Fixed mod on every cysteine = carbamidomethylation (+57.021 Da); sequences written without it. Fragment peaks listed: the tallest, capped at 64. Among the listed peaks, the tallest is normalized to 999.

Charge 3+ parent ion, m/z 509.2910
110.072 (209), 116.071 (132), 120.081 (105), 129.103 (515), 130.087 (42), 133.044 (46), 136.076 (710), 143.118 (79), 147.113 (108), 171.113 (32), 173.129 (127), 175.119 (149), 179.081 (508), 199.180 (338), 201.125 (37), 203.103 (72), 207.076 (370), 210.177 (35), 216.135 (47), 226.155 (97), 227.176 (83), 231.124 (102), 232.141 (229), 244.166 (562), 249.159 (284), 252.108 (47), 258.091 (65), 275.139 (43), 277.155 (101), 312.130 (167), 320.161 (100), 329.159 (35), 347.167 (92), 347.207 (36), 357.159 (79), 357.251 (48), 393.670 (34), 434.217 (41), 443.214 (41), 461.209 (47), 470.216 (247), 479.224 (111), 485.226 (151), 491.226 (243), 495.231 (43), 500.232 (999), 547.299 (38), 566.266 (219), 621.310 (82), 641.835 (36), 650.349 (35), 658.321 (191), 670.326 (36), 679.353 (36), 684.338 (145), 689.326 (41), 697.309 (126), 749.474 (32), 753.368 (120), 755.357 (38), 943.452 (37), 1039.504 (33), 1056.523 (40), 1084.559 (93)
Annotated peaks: 147.113 is y1, 244.166 is y2, 357.251 is y3, 1084.559 is y9, 650.349 is y11++, 227.176 is b2, 1056.523 is b9, 129.103 is y1-H2O, 130.087 is y1-NH3, 226.155 is y2-H2O, 641.835 is y11-NH3++, 1039.504 is b9-NH3, 199.180 is a2
Best match: LLSKQNEENLLPK (99%)
Molecular formula: C67H116N18O22; Monoisotopic mass: 1524.8512 Da; Mass error: +0.0 ppm; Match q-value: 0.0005; Observed mass: 1524.851 Da

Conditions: Cleaved with trypsin. Mass spectrometer: Q Exactive. Fragmentation method: HCD.